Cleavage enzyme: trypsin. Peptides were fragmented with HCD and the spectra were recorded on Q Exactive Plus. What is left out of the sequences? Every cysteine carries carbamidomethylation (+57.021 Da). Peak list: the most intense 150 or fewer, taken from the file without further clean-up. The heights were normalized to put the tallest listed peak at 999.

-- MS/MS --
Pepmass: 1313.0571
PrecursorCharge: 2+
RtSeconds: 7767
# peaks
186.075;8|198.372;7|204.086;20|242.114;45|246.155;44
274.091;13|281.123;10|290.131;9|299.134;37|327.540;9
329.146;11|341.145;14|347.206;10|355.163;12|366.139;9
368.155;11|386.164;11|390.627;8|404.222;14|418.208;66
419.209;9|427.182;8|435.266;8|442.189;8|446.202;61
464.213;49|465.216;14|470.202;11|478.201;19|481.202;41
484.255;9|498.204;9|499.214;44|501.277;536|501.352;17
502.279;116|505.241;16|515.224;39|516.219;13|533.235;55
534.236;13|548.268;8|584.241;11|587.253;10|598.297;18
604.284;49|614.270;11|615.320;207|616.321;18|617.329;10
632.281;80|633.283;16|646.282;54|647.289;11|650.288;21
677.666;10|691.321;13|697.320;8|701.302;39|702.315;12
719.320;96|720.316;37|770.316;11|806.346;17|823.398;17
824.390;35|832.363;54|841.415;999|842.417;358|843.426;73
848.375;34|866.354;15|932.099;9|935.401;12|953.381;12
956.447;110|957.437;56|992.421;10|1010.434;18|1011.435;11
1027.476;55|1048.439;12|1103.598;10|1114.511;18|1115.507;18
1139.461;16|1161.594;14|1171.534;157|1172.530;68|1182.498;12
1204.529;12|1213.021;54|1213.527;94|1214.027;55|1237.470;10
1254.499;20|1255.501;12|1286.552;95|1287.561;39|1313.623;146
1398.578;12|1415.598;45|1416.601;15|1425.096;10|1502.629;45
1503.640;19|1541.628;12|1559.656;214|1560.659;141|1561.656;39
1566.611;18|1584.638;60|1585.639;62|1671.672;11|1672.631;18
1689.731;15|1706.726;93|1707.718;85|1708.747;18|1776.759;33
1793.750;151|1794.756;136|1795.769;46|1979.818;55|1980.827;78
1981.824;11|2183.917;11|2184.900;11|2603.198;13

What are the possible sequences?
- (+42.01)-ASPGSGFWSFGSEDGSADPENPGTAR 0.99

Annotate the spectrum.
[(242.11, "SPG internal"), (246.16, "y2"), (299.13, "PGSG internal"), (329.15, "SPGS internal"), (341.15, "PEN internal"), (347.21, "y3"), (355.16, "b4"), (404.22, "y4"), (442.19, "b5"), (446.20, "PGSGF internal"), (481.20, "b6-H2O"), (484.26, "y5-NH3"), (499.21, "b6"), (501.28, "y5"), (502.28, "y5 iso1"), (598.30, "y6-NH3"), (615.32, "y6"), (616.32, "y6 iso1"), (617.33, "y6 iso2"), (632.28, "PGSGFW internal"), (633.28, "PGSGFW internal iso1"), (646.28, "b7"), (647.29, "b7 iso1"), (823.40, "y8-H2O"), (824.39, "y8-NH3"), (832.36, "b8"), (841.42, "y8"), (842.42, "y8 iso1"), (843.43, "y8 iso2"), (956.45, "y9"), (1027.48, "y10"), (1048.44, "b10-H2O"), (1114.51, "y11"), (1115.51, "y11 iso1"), (1171.53, "y12"), (1172.53, "y12 iso1"), (1213.02, "y24++"), (1213.53, "y24++ iso1"), (1214.03, "y24++ iso2"), (1286.55, "y13"), (1287.56, "y13 iso1"), (1398.58, "y14-NH3"), (1415.60, "y14"), (1416.60, "y14 iso1"), (1502.63, "y15"), (1503.64, "y15 iso1"), (1541.63, "y16-H2O"), (1559.66, "y16"), (1560.66, "y16 iso1"), (1561.66, "y16 iso2"), (1706.73, "y17"), (1707.72, "y17 iso1"), (1793.75, "y18"), (1794.76, "y18 iso1"), (1795.77, "y18 iso2"), (1979.82, "y19"), (1980.83, "y19 iso1"), (1981.82, "y19 iso2"), (2183.92, "y21")]

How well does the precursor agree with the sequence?
A theoretical m/z of 1313.0599 puts the error at -2.1 ppm.